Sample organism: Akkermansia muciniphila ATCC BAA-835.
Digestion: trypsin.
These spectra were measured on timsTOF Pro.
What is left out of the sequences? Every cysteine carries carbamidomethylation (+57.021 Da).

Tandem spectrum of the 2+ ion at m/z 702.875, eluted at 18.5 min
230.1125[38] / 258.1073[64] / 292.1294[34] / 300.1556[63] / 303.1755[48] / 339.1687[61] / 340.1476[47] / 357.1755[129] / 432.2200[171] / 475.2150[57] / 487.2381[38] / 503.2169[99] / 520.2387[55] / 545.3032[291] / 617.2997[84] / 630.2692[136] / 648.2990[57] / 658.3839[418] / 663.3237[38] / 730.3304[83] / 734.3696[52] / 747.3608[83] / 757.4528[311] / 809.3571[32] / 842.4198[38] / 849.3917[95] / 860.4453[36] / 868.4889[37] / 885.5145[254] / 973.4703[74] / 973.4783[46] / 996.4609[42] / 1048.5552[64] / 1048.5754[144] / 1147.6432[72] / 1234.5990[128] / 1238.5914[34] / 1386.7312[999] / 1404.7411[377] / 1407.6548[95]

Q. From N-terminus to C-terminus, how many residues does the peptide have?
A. It contains 11 residues.

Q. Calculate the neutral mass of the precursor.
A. It comes to 1403.735 Da, via (m/z − 1.00728) × 2.

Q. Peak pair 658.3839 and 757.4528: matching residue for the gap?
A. The separation is 99.0689, consistent with valine (V) at residue mass 99.0684.

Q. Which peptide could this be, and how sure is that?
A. QEVYQVLLEQR
Certainty: confident

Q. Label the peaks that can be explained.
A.
* 230.1125 = a2
* 258.1073 = b2
* 292.1294 = internal YQ
* 303.1755 = y2
* 339.1687 = b3-H2O
* 340.1476 = b3-NH3
* 357.1755 = b3
* 432.2200 = y3
* 503.2169 = b4-NH3
* 520.2387 = b4
* 545.3032 = y4
* 648.2990 = b5
* 658.3839 = y5
* 730.3304 = b6-NH3
* 747.3608 = b6
* 757.4528 = y6
* 860.4453 = b7
* 868.4889 = y7-NH3
* 885.5145 = y7
* 1048.5754 = y8
* 1147.6432 = y9
* 1404.7411 = precursor